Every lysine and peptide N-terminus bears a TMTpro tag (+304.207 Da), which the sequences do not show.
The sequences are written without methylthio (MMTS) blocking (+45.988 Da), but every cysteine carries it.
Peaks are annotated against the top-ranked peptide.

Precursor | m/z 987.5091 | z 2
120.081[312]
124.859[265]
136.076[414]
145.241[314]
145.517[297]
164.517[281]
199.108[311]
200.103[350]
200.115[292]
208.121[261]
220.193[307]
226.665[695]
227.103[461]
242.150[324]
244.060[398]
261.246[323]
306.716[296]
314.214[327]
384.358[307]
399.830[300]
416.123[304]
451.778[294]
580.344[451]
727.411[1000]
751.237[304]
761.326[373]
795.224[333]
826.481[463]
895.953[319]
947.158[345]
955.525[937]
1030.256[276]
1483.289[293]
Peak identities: imm F = 120.081, imm Y = 136.076, y2-H2O = 242.150, b3 = 580.344, b4 = 727.411, b5 = 826.481, b6 = 955.525
Proposed peptide: GFAFVEYEVPEAAQL [0.25]; none of these [0.75]
Neutral mass: 1973.004 Da

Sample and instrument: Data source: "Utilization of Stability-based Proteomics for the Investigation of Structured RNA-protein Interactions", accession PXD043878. Material from Homo sapiens was analysed. Experimental condition: strain: LNCaP; material: nuclear lysate. Digested with trypsin. Acquisition details: instrument Orbitrap Exploris 480, fragmentation HCD.